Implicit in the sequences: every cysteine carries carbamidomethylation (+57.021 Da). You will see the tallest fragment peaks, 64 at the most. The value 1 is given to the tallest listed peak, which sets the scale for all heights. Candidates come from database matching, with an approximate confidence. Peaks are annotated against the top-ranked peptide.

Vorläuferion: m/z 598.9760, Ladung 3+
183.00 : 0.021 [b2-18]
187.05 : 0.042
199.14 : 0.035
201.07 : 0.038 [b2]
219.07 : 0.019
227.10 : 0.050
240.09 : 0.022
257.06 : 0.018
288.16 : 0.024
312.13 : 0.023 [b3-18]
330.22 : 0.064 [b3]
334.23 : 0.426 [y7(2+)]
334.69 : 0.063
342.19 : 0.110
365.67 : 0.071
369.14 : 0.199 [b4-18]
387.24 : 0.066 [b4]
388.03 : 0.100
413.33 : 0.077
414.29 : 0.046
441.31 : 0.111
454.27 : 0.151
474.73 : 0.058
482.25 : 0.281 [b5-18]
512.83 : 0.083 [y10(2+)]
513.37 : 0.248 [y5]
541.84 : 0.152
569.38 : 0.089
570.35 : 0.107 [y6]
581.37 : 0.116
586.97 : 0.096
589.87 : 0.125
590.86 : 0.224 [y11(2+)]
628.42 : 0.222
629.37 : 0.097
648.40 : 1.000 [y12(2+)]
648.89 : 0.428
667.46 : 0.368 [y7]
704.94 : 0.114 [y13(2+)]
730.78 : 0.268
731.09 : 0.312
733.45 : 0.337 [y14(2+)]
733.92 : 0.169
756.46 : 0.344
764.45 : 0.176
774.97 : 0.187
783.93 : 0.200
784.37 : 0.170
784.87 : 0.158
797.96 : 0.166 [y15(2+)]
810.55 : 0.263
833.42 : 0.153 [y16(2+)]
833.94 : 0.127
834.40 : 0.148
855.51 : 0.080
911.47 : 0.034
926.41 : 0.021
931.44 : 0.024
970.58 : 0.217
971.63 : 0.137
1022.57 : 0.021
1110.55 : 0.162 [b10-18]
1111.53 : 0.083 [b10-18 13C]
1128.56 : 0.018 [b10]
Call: EAEGLDRPPYPGPLGAR [99%]
Mods: none
Calculated monoisotopic mass: 1793.9060 Da
Bond coverage: 10 of 16
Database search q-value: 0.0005
Measured neutral mass: 1793.906 Da
Order not fixed by the main ion series: P8-Y10, P13-R17

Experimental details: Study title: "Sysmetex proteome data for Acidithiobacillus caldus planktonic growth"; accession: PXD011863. The sample material stems from Acidithiobacillus caldus. Sample conditions: material: planktonic cells. The digesting enzyme was trypsin. The experiment used LTQ Orbitrap Elite as its mass spectrometer. MS2 resolution: low (0.5 m/z tolerance).